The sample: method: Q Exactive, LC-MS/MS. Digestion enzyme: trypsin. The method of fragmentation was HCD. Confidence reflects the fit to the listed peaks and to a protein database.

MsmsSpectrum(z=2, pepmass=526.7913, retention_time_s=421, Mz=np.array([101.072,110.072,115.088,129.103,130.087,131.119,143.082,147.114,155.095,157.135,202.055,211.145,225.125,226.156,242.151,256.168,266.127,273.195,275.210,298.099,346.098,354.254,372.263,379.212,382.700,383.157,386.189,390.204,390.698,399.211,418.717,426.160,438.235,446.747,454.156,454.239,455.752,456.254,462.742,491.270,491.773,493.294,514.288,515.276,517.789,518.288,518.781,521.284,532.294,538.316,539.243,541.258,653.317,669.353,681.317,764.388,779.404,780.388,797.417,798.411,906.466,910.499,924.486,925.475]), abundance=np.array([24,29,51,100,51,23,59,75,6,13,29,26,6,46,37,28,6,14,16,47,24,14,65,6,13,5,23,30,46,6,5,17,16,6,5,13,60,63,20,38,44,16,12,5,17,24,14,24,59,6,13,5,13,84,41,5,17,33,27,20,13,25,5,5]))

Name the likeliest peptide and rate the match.
AALQHC[Carbamidomethyl]PKK
Certainty: 99%

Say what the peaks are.
129.103 → y1-H2O+
669.353 → y5+
147.114 → y1+
372.263 → y3+
456.254 → y7++ M+1
455.752 → y7++
143.082 → b2+
532.294 → y4+
115.088 → a2+
130.087 → y1-NH3+
298.099 → int(HC[Carbamidomethyl])
390.698 → y6-NH3++
226.156 → int(PK)
491.773 → y8++ M+1
681.317 → b6+
491.270 → y8++
242.151 → int(LQ)
780.388 → y6-NH3+
110.072 → immonium H
256.168 → b3+
797.417 → y6+
910.499 → y7+
521.284 → b5+
101.072 → immonium Q
386.189 → int(C[Carbamidomethyl]PK)
426.160 → int(QHC[Carbamidomethyl])
517.789 → p-H2O++
275.210 → y2+
493.294 → a5+
354.254 → y3-H2O+
539.243 → int(LQHC[Carbamidomethyl])
906.466 → b8+
379.212 → int(LQH)
266.127 → int(QH)
399.211 → y6++